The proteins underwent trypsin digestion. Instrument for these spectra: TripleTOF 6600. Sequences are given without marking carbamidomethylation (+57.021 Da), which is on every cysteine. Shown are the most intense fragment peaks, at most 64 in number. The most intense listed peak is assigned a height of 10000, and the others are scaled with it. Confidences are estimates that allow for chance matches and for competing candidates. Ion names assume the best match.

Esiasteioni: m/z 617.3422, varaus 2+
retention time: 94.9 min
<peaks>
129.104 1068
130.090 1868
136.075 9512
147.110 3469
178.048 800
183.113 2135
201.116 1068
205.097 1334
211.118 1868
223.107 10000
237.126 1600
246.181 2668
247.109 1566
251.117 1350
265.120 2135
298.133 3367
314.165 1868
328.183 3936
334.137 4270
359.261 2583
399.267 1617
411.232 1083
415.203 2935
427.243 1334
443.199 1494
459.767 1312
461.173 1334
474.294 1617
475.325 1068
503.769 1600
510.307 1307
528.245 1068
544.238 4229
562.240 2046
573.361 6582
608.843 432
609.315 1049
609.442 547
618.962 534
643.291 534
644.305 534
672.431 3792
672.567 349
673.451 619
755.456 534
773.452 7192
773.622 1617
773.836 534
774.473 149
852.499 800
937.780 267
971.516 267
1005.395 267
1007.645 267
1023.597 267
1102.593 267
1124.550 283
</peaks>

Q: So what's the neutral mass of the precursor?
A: 1232.670 Da. Working: subtract the proton mass 1.00728 from the m/z, then multiply by 2.

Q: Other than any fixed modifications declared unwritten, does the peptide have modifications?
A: Yes. Modification(s): cyclisation to pyroglutamate on the N-terminus.

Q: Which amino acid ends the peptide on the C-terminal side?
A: Residue: lysine (K).

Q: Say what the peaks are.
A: 147.110 y1 +K; 246.181 y2 +V; 359.261 y3 +L; 474.294 y4 +D; 573.361 y5 +V; 672.431 y6 +V; 773.452 y7 +T; 1023.597 y9 +SY; 298.133 b3 +(-17.03)-QVS; 562.240 b5 +YT; 129.104 y1-18; 130.090 y1-17; 755.456 y7-18; 459.767 y8-18^2; 503.769 y9-17^2; 443.199 b4-18; 544.238 b5-18; 643.291 b6-18; 644.305 b6-17; 183.113 a2; 608.843 prec-17^2; 237.126 internal YT-28; 247.109 internal YT-18; 265.120 internal YT; 314.165 internal VVD; 328.183 internal VDL; 136.075 immonium Y

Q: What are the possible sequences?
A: (-17.03)-QVSYTVVDLVK (0.99)